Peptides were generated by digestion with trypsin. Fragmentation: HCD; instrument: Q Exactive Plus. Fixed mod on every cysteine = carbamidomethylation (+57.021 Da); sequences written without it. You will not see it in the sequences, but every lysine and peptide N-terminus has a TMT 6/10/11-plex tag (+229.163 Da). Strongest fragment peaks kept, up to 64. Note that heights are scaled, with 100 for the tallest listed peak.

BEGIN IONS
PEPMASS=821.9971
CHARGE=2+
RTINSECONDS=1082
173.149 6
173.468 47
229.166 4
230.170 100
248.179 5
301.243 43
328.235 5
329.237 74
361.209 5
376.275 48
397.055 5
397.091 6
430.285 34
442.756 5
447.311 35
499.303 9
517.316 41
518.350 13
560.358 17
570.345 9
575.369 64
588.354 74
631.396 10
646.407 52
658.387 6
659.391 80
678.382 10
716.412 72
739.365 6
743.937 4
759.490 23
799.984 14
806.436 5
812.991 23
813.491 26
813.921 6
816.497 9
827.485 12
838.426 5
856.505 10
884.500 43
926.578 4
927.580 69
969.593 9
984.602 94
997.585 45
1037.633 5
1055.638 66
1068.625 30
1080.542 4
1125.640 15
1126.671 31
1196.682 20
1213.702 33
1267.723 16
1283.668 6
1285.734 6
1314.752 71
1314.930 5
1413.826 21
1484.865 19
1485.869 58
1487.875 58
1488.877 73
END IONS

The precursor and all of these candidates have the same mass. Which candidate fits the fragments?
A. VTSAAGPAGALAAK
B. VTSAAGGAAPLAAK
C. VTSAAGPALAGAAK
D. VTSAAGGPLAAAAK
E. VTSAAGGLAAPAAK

Best fit: C

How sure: confident
Marked peaks: 376.275 -> y1, 447.311 -> y2, 518.350 -> y3, 575.369 -> y4, 646.407 -> y5, 759.490 -> y6, 927.580 -> y8, 984.602 -> y9, 1055.638 -> y10, 1126.671 -> y11, 1213.702 -> y12, 1314.752 -> y13, 329.237 -> b1, 430.285 -> b2, 517.316 -> b3, 588.354 -> b4, 659.391 -> b5, 716.412 -> b6, 884.500 -> b8, 997.585 -> b9, 1068.625 -> b10, 1125.640 -> b11, 1196.682 -> b12, 1267.723 -> b13, 499.303 -> b3-18, 570.345 -> b4-18, 301.243 -> a1, 560.358 -> a4, 631.396 -> a5, 856.505 -> a8, 969.593 -> a9, 812.991 -> p-18^2+, 230.170 -> whole tag, 813.491 -> p-18^2+ isotope